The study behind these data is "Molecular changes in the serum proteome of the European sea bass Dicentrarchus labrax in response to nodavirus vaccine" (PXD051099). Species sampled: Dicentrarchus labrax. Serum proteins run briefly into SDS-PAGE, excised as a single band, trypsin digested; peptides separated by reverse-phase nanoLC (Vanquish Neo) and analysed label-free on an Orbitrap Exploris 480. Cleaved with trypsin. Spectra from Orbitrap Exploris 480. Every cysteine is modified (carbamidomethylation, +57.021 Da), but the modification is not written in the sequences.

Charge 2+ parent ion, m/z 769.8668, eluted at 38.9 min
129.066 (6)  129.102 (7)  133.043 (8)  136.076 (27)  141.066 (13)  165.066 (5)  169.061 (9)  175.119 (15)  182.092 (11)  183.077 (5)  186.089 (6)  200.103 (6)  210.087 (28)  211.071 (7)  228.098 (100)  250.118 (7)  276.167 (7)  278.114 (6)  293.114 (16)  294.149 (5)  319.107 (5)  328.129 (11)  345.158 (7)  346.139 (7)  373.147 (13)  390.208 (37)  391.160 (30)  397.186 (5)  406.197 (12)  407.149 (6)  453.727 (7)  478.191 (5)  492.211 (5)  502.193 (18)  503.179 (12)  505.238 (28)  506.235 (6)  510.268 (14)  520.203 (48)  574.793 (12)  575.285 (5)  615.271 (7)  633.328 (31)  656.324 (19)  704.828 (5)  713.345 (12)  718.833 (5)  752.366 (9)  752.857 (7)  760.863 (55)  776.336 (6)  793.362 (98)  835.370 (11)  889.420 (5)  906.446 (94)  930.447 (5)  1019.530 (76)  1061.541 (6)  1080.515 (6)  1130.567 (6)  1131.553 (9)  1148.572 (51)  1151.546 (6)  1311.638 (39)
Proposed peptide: (ac)-ANYELLCKDNTR - likely
Observed mass: 1537.719 Da
Annotation:
ion	m/z
y1	175.119
y2	276.167
y3	390.208
y4	505.238
y5	633.328
y6	793.362
y6 2+	397.186
y7	906.446
y7 2+	453.727
y8	1019.530
y8 2+	510.268
y9	1148.572
y9 2+	574.793
y10	1311.638
y10 2+	656.324
y11 2+	713.345
b2	228.098
b3	391.160
b4	520.203
y6-NH3	776.336
y7-NH3	889.420
y9-H2O	1130.567
y9-NH3	1131.553
y11-NH3 2+	704.828
b2-H2O	210.087
b2-NH3	211.071
b3-H2O	373.147
b4-H2O	502.193
b4-NH3	503.179
b5-H2O	615.271
a2	200.103
a4	492.211
precursor-H2O 2+	760.863
int. NY-CO	250.118
int. NY	278.114
int. YE	293.114
int. YEL	406.197
imm(C(cam))	133.043
imm(Y)	136.076